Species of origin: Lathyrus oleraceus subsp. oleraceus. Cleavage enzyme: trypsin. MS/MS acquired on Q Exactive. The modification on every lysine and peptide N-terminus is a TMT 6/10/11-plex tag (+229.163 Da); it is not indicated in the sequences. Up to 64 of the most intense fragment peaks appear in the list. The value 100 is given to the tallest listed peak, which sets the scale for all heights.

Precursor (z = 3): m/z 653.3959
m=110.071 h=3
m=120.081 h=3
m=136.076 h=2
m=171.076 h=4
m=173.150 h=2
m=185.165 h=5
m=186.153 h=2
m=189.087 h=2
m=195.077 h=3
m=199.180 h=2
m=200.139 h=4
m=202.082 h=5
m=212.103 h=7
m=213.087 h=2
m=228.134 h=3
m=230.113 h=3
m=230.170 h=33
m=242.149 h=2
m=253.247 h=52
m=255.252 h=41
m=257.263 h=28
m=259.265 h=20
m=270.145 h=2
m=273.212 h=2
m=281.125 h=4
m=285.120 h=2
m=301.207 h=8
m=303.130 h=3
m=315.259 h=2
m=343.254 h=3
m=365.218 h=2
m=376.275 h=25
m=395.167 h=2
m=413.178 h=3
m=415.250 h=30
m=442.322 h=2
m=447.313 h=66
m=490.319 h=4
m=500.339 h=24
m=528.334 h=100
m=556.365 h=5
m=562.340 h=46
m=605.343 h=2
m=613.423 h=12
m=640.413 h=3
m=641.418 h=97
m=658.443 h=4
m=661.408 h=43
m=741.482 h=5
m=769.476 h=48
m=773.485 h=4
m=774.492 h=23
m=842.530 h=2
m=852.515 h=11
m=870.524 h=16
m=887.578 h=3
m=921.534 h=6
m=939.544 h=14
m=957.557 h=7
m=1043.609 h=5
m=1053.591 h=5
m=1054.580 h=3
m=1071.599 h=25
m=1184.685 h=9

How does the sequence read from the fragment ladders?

With m/z 653.3959 and charge 3+, the precursor has a neutral mass of 1957.166 Da.

y series, reading in from the C-terminus, initial value water plus a proton (19.018):
y1 376.275: +357.257 = K(+229.16)
y2 447.313: +71.038 = A
y3 562.340: +115.027 = D
y4 661.408: +99.068 = V
y5 774.492: +113.084 = L/I
y6 887.578: +113.086 = L/I
Last y ion to whole peptide (MH+): 1070.60 = an open gap

The b-ion series, read from the N-terminus, with a start of 1.007 (one proton):
b1 301.207: +300.200 = A with the terminal +229.16
b2 415.250: +114.043 = N
b3 528.334: +113.084 = L/I
b4 641.418: +113.084 = L/I
b5 769.476: +128.058 = Q
b6 870.524: +101.048 = T
b7 957.557: +87.033 = S
b8 1071.599: +114.042 = N
b9 1184.685: +113.086 = L/I

The matching peptide is ANLIQTSNIIVDAK; 1957.161 Da is its calculated mass. Telling L from I takes more than these masses.

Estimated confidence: secure
Fragment annotation:
ion	m/z
int TS-18	171.076
int TS	189.087
int NL-28	200.139
int SN	202.082
int QT-18	212.103
int NL	228.134
int QT	230.113
intact tag	230.170
int IQ	242.149
a1	273.212
int TSN-18	285.120
b1	301.207
int TSN	303.130
y1	376.275
b2	415.250
y2	447.313
a3	500.339
b3	528.334
y3	562.340
a4	613.423
b4	641.418
y4	661.408
a5	741.482
b5	769.476
y5	774.492
a6	842.530
b6-18	852.515
b6	870.524
y6	887.578
b7-18	939.544
b7	957.557
a8	1043.609
b8-18	1053.591
b8-17	1054.580
b8	1071.599
b9	1184.685